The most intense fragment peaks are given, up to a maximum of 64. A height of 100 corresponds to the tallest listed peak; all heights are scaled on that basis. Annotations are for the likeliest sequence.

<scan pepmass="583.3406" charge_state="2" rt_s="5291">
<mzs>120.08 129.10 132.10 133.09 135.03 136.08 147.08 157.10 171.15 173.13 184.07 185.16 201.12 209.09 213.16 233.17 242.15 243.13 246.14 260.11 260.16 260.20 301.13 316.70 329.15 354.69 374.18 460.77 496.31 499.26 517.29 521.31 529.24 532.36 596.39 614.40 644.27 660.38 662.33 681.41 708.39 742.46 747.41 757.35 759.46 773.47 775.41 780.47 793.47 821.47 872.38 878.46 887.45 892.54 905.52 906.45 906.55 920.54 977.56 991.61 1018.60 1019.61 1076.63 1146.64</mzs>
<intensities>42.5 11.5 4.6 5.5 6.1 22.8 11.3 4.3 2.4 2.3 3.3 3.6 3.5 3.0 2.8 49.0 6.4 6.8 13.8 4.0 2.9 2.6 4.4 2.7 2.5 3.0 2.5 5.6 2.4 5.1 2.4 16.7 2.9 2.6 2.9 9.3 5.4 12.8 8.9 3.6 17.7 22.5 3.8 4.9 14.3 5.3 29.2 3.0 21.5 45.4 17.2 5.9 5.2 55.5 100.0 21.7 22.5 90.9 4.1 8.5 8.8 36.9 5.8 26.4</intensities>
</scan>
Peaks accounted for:
- 147.08: y2
- 246.14: y3
- 614.40: y6
- 742.46: y7
- 905.52: y8
- 1018.60: y9
- 708.39: b5
- 354.69: b5(2+)
- 821.47: b6
- 920.54: b7
- 460.77: b7(2+)
- 1019.61: b8
- 1076.63: b9
- 233.17: a2
- 793.47: a6
- 892.54: a7
- 991.61: a8
- 129.10: int(VG-CO)
- 157.10: int(VG)
- 185.16: int(LV-CO)
- 213.16: int(LV)
- 120.08: imm(F)
- 136.08: imm(Y)
Potential peptides: {"FLYQRLVVGA": 0.99}
PTMs: none | Molecular formula: C56H88N14O13 | Theoretical neutral mass: 1164.6655 Da | Mass error: +1.0 ppm | Explained intensity: 67% | Cleavages seen: 9 of 9 | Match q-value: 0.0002 | Protein match: Cation-dependent mannose-6-phosphate receptor (M6PR, P20645) | Location: 208-217 | Organism: Homo sapiens | Observed mass: 1164.667 Da

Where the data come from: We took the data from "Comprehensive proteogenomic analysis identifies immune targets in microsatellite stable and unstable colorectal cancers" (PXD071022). Derived from Homo sapiens. The workflow contained no protease digestion step. What were the spectra measured on? Orbitrap Ascend.